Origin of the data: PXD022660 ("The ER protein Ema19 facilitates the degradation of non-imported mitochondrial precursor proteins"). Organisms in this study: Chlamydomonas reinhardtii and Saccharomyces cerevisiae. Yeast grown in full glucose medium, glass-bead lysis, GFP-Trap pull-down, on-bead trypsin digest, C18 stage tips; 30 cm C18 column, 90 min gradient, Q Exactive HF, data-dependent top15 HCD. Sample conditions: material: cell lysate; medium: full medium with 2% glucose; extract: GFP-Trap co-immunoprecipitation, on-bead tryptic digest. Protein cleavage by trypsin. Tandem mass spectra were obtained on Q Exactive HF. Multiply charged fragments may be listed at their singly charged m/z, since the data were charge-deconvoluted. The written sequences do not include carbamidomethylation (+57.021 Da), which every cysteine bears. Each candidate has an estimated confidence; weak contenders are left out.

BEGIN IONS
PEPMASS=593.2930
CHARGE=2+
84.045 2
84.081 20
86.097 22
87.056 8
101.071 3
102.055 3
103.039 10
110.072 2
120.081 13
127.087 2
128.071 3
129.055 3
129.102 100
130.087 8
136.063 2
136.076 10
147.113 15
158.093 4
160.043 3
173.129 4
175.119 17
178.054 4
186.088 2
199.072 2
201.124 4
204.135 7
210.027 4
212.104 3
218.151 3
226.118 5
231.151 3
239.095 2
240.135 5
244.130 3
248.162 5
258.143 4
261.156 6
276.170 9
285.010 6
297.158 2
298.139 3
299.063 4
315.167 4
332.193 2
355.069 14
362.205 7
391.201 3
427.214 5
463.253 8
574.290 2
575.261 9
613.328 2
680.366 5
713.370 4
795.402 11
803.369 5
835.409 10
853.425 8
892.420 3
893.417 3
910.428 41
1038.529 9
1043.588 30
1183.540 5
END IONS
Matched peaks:
ion	m/z
y(1)-H2O	129.102
y(8)	910.428
imm L/I	86.097
imm K-NH3	84.081
y(1)	147.113
imm F	120.081
y(7)	795.402
b(2)	276.170
b(5)-H2O	575.261
y(1)-NH3	130.087
y(6)	680.366
b(8) iso1	893.417
b(8)	892.420
b(3)	391.201
imm E	102.055
imm E-H2O	84.045
Sequence: KFDDSGEIFK
Confidence in the match: very strong, 98%
Mods: none
Monoisotopic mass: 1184.5714 Da
Share of listed intensity explained: 50%
Precursor neutral mass: 1184.571 Da
Termini: one end was not made by the enzyme